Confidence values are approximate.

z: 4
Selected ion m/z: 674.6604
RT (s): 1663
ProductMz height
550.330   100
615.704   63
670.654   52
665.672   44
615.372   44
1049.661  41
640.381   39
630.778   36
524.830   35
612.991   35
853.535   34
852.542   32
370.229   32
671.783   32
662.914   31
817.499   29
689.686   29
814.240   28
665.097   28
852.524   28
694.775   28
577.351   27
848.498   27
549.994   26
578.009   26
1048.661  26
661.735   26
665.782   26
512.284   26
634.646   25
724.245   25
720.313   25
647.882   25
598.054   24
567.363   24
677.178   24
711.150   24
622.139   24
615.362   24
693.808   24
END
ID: SGYYKVLGKGKLPKQPVIVKAKFF (0.90)
Theoretical neutral mass: 2694.5989 Da
Precursor mass error: +5.0 ppm
Intensity explained: 22%
Source protein: Large ribosomal subunit protein uL15 (Rpl27a, P14115)
Position in protein: 106-129
Taxon: Mus musculus
Fragment assignments: 512.28 [y4] | 640.38 [y5] | 370.23 [y6^2] | 852.54 [y7] | 1048.66 [y9] | 524.83 [y9^2] | 567.36 [y15^3] | 647.88 [b12^2] | 549.99 [b15^3] | 615.36 [b17^3]

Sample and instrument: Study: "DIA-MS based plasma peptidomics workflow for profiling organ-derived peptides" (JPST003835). The sample originates from Mus musculus. Sample conditions: material: liver; extract: endogenous peptide extract. Prep note: protease digestion skipped. Data acquired on timsTOF HT.